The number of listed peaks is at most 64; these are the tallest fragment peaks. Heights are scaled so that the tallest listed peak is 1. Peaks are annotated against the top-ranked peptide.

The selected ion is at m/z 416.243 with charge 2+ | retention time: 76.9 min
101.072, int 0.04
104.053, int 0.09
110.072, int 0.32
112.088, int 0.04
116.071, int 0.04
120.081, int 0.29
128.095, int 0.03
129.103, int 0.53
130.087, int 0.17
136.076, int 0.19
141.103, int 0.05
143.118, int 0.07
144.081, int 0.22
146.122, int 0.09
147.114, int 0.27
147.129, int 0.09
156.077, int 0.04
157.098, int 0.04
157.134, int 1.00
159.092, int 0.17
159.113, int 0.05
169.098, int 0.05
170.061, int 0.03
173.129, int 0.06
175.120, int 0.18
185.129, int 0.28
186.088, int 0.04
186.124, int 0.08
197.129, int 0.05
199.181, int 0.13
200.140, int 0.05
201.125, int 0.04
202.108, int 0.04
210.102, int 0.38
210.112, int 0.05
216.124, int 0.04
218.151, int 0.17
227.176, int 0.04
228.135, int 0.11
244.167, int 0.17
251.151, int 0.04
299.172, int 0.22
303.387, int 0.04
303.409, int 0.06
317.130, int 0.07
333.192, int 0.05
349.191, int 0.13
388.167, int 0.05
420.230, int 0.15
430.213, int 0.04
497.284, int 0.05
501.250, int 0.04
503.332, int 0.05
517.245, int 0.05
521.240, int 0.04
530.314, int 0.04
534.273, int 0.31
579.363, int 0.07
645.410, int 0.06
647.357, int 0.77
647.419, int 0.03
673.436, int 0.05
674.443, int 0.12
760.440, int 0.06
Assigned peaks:
104.05 M immonium
129.10 y1-H2O
130.09 y1-NH3
147.11 y1
157.13 a2
185.13 b2
186.09 NA internal
199.18 LL-CO internal
200.14 y2-H2O
201.13 y2-NH3
218.15 y2
227.18 LL internal
228.14 LN internal
299.17 LNA internal
317.13 NAM internal
349.19 y3
388.17 NAMA internal
420.23 y4
430.21 LNAM internal
517.25 y5-NH3
534.27 y5
647.36 y6
760.44 y7
Proposed peptide: ALLNAMAK [confident, 99%]
Modified residues: none | Molecular formula: C36H66N10O10S | Calculated mass: 830.4684 Da | Backbone bonds with an ion: 7 of 7 | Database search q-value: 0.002 | Measured neutral mass: 830.471 Da | Peptide ends: one end was not made by the enzyme | Order not fixed by the main ion series: none

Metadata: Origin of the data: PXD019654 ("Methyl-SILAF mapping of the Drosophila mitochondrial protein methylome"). Sample: Drosophila melanogaster. The peptides result from digestion with trypsin. Tandem mass spectra were obtained by HCD.